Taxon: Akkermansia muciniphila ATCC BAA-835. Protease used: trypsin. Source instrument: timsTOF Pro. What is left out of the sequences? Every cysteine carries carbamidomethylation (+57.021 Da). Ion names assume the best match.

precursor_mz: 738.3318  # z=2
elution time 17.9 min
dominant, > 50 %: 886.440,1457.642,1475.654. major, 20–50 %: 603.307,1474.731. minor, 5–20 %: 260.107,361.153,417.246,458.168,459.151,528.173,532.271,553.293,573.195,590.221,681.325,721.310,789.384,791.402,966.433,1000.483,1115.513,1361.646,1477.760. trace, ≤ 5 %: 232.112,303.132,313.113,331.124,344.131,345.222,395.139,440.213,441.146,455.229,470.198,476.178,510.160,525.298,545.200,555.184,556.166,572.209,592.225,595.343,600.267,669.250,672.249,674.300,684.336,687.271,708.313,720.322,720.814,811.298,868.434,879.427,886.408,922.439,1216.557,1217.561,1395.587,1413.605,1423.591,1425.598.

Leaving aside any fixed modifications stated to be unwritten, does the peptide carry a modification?
Modifications to report: none.

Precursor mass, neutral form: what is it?
That works out to 1474.649 Da: (m/z − 1.00728) × 2.

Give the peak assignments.
232.112 a2; 260.107 b2; 313.113 int TDN-H2O; 331.124 int TDN; 344.131 b3-NH3; 361.153 b3; 417.246 y3; 458.168 b4-H2O; 459.151 b4-NH3; 476.178 b4; 532.271 y4; 572.209 b5-H2O; 573.195 b5-NH3; 590.221 b5; 600.267 y10-NH3²⁺; 603.307 y5; 674.300 y11²⁺; 687.271 b6; 789.384 y6; 868.434 y7-H2O; 886.440 y7; 1000.483 y8; 1115.513 y9; 1216.557 y10; 1217.561 y10 M+1; 1475.654 prec

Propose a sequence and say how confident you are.
QMTDNPWADIER, 99%
Another precursor seems to contribute: LPENVMPAYDGLR (2+), giving 345.222 y3; 553.293 b5; 684.336 b6; 791.402 y7; 922.439 y8; 1361.646 y12